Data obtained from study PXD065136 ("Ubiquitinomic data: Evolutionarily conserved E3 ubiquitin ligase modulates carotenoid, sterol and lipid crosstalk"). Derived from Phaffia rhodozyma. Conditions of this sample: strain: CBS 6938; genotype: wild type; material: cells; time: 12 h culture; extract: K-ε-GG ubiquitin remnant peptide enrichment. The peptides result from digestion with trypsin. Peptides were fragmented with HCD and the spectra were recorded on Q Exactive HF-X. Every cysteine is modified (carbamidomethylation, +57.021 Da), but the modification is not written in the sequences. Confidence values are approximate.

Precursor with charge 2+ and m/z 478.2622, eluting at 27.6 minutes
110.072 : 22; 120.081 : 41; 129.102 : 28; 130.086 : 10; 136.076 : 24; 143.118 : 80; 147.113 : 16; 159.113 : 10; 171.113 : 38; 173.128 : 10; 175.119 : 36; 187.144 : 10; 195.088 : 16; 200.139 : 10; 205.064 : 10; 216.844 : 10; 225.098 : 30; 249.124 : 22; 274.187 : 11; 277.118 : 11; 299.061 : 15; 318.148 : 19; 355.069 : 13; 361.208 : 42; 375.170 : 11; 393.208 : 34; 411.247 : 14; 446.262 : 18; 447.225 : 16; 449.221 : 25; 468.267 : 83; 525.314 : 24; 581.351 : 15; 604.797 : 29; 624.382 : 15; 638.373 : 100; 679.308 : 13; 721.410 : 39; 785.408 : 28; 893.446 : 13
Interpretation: GLM[Oxidation]GIGHVR
Match confidence: 99%
Modifications: oxidation on M3 | Chemical formula: C40H70N14O11S | Mass error: +3.1 ppm | Backbone bonds with an ion: 7 of 8 | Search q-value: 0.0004 | Protein: Glutamate--tRNA ligase, mitochondrial (A0A0F7SPN7) | Protein's organism: Phaffia rhodozyma | Measured neutral mass: 954.510 Da | Order taken from the database: G1-L2
Ions assigned: 175.119 [y1] | 274.187 [y2] | 411.247 [y3] | 468.267 [y4] | 581.351 [y5] | 638.373 [y6] | 785.408 [y7] | 393.208 [y7 2+] | 171.113 [b2] | 318.148 [b3] | 375.170 [b4] | 721.410 [y7-CH4SO] | 361.208 [y7-CH4SO 2+] | 143.118 [a2] | 446.262 [precursor-CH4SO 2+] | 195.088 [GH internal] | 205.064 [M[Oxidation]G internal] | 110.072 [immonium H]